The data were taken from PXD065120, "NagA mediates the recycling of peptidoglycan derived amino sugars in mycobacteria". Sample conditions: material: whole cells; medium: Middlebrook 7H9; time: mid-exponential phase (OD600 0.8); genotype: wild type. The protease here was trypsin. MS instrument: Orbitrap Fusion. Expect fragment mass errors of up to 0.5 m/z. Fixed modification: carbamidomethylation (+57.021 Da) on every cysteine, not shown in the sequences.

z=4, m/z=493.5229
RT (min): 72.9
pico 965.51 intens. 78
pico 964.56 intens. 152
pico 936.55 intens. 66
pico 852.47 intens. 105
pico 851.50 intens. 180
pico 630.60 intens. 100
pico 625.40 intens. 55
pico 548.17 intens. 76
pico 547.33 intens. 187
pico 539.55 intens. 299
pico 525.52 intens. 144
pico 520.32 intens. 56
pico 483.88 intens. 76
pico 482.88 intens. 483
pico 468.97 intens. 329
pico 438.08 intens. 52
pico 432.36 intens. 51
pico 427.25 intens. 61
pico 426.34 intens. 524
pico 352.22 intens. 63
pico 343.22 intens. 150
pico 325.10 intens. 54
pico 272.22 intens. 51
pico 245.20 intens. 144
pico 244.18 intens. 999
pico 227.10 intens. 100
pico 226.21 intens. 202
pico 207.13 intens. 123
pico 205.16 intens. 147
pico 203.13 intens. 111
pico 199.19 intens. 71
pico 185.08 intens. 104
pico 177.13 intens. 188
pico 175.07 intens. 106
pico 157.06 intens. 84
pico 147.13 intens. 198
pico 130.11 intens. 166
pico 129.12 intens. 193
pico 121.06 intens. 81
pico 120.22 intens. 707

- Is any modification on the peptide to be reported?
  No modifications to list.

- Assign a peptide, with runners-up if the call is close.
  TTEHRPEILLSFGFVPK, probability 99%

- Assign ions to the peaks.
  244.18 → y2+
120.22 → imm(F)
426.34 → b7++
482.88 → b8++
539.55 → b9++
226.21 → y2-H2O+
147.13 → y1+
129.12 → y1-H2O+
547.33 → y5+
851.50 → b7+
964.56 → b8+
343.22 → y3+
203.13 → b2+
175.07 → a2+
852.47 → b7+ isotope
185.08 → b2-H2O+
630.60 → b11-H2O++
965.51 → b8+ isotope
548.17 → y5+ isotope
936.55 → a8+

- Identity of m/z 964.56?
  The peak at m/z 964.56 is the ion b8+, which here means the first 8 residues (TTEHRPEI), charge 1+.

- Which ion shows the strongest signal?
  At m/z 244.18 the ion is y2+, which denotes the last 2 residues (PK), charge 1+.

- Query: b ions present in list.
  b2, b7, b8 and b9.

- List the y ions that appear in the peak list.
  y1, y2, y3 and y5.